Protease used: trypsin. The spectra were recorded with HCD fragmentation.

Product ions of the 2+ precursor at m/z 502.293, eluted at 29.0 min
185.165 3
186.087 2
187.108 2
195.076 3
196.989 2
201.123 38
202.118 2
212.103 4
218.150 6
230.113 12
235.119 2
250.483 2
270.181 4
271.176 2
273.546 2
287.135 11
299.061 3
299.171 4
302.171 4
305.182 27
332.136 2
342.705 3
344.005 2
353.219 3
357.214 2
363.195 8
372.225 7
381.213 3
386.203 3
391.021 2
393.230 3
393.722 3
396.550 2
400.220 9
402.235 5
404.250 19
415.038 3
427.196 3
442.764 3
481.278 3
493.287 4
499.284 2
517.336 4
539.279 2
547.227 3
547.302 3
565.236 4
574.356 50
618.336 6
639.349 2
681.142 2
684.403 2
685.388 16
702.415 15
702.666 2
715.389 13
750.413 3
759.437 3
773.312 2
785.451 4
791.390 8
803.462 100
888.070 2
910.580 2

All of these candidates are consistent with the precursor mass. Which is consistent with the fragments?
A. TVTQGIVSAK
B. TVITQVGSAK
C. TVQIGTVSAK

A, peptide TVTQGIVSAK. b and y ions that find a matching peak: 10 for A, 5 for B and 7 for C.

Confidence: confident, 99%
Ion assignments:
* 186.087 = QG internal
* 187.108 = VS internal
* 201.123 = b2
* 202.118 = TQ-CO internal
* 212.103 = TQ-H2O internal
* 218.150 = y2
* 230.113 = TQ internal
* 270.181 = GIV internal
* 287.135 = TQG internal
* 299.171 = QGI internal
* 302.171 = b3
* 305.182 = y3
* 342.705 = y7-H2O²⁺
* 357.214 = GIVS internal
* 386.203 = VTQG internal
* 393.230 = y8-H2O²⁺
* 393.722 = y8-NH3²⁺
* 400.220 = TQGI internal
* 402.235 = y8²⁺
* 404.250 = y4
* 442.764 = y9-H2O²⁺
* 493.287 = p-H2O²⁺
* 517.336 = y5
* 574.356 = y6
* 684.403 = y7-H2O
* 685.388 = y7-NH3
* 702.415 = y7
* 785.451 = y8-H2O
* 803.462 = y8